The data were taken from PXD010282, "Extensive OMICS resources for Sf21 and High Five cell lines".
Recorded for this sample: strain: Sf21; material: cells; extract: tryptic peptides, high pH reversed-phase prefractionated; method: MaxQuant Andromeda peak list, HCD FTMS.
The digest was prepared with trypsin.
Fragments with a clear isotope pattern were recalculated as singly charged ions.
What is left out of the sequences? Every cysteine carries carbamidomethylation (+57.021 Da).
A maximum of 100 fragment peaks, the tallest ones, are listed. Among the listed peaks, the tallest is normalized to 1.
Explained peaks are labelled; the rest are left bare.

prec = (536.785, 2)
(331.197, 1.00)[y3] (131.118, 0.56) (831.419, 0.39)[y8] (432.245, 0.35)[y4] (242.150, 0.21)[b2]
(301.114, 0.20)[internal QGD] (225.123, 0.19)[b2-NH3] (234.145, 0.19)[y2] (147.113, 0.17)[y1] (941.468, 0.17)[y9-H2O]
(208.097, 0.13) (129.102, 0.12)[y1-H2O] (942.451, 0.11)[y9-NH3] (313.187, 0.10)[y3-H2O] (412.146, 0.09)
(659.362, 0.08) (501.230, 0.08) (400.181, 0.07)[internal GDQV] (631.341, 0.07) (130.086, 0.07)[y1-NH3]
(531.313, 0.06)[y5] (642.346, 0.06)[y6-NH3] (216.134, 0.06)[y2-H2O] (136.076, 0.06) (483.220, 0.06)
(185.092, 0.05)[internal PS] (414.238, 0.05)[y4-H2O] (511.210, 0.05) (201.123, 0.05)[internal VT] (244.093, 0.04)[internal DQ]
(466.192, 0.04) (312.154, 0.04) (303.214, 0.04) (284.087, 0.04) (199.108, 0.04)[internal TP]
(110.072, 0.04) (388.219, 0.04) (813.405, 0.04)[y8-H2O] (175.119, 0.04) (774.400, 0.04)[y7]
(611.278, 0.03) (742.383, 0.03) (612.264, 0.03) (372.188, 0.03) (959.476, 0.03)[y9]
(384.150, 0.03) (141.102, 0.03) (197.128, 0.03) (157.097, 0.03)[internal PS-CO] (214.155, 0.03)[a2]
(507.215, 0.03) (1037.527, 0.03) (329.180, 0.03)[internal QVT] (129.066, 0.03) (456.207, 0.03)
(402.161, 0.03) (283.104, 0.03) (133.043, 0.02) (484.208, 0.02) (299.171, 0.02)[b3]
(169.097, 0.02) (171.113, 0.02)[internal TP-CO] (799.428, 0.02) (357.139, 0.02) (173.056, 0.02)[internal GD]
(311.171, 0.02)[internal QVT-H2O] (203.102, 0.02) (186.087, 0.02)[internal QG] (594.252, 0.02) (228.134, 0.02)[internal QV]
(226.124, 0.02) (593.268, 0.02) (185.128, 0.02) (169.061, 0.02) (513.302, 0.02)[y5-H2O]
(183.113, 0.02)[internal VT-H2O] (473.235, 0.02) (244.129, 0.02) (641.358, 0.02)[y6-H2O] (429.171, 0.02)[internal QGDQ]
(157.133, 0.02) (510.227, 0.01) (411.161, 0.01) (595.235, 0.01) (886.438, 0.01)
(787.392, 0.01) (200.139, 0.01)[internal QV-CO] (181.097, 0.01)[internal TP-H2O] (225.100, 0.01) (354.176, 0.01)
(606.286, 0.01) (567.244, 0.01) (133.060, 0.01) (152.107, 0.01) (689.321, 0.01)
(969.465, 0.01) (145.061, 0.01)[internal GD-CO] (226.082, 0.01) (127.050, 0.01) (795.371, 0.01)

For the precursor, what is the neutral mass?
The expression (m/z − 1.00728) × 2 evaluates to 1071.555 Da.

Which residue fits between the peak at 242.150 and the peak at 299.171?
Observed 57.021, residue mass 57.021, matched to glycine (G).

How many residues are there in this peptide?
The peptide has 10 residues.

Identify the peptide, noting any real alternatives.
LQGDQVTPSK (99%)

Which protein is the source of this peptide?
SFRICE_020526 (SFRICE_020526, A0A2H1VDS7, Spodoptera frugiperda), residues 300 to 309; number of other genes with the same peptide: 1.

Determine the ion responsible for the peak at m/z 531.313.
At m/z 531.313 the ion is y5, which denotes the last 5 residues (VTPSK), charge 1+.

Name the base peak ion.
Identity of m/z 331.197: y3 - the last 3 residues (PSK), charge 1+.

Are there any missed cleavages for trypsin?
Zero.